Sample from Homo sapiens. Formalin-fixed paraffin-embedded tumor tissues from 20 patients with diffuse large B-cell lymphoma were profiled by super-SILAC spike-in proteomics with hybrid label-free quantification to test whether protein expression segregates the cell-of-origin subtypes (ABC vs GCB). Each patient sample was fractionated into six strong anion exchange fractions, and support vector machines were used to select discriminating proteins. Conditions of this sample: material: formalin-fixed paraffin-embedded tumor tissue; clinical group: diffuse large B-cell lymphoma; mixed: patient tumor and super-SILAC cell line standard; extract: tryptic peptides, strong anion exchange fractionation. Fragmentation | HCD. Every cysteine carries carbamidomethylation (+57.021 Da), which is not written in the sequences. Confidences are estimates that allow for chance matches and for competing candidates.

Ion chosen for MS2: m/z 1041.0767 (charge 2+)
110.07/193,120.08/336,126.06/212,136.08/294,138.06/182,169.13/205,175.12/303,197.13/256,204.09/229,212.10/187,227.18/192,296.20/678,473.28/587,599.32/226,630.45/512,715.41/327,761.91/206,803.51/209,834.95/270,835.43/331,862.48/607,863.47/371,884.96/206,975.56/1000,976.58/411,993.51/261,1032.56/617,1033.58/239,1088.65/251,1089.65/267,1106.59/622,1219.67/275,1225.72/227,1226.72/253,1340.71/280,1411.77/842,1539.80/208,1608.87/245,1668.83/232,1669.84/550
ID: LSLVEQADHILFLEGGAIR, 98%
Elemental formula: C94H153N25O28
Calculated mass: 2080.1317 Da
Error: +3.4 ppm
Source protein: Antigen peptide transporter 1 (TAP1, Q03518)
Position in protein: 703-721
Protein's organism: Homo sapiens
Labelled peaks:
mz,ion
110.07,imm. H
120.08,imm. F
175.12,y1
227.18,internal IL
296.20,b3-H2O
473.28,y5
715.41,y7
761.91,y14-NH3 2+
834.95,y15 2+
862.48,y8
975.56,y9
993.51,b9
1032.56,p-NH3 2+
1088.65,y10
1089.65,y10 isotope
1106.59,b10
1219.67,b11
1225.72,y11
1226.72,y11 isotope
1340.71,y12
1411.77,y13
1539.80,y14
1608.87,b14